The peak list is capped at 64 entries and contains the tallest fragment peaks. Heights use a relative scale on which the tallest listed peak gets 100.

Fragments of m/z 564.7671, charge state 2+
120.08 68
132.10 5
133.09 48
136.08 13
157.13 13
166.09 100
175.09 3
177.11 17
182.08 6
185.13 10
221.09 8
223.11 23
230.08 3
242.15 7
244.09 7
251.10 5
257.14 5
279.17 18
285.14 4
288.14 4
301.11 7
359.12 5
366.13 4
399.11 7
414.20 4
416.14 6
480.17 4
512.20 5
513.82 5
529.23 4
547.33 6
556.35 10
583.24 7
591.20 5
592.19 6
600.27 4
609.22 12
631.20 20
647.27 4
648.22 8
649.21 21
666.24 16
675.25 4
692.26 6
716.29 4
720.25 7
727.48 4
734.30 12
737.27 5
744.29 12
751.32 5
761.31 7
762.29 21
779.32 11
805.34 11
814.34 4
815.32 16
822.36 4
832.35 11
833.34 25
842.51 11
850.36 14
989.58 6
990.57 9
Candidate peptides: {"SYDNEGIAIF": 0.99}
PTMs: none; Calculated monoisotopic mass: 1127.5135 Da; Explained intensity: 53%; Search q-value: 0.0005; Protein: Dolichyl-diphosphooligosaccharide--protein glycosyltransferase subunit STT3A (STT3A, P46977); Precursor neutral mass: 1127.520 Da; Residues the ladder does not order: S1-Y2
Peak assignments: y1 +F = 166.09, y2 +I = 279.17, b2 +SY = 251.10, b3 +D = 366.13, b4 +N = 480.17, b5 +E = 609.22, b6 +G = 666.24, b7 +I = 779.32, b8 +A = 850.36, b5-H2O = 591.20, b5-NH3 = 592.19, b6-H2O = 648.22, b6-NH3 = 649.21, b7-H2O = 761.31, b7-NH3 = 762.29, b8-H2O = 832.35, b8-NH3 = 833.34, a2 = 223.11, a7 = 751.32, a8 = 822.36, internal-IA-CO = 157.13, internal-IA = 185.13, internal-DN = 230.08, internal-GIA = 242.15, internal-NE = 244.09, internal-NEG = 301.11, internal-DNE = 359.12, internal-NEGI = 414.20, internal-DNEG = 416.14, immonium Y = 136.08

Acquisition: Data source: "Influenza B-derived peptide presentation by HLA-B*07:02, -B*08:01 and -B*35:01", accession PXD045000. Sample source (organism): Homo sapiens. Sample preparation did not include digestion with a protease. The data come from Q Exactive.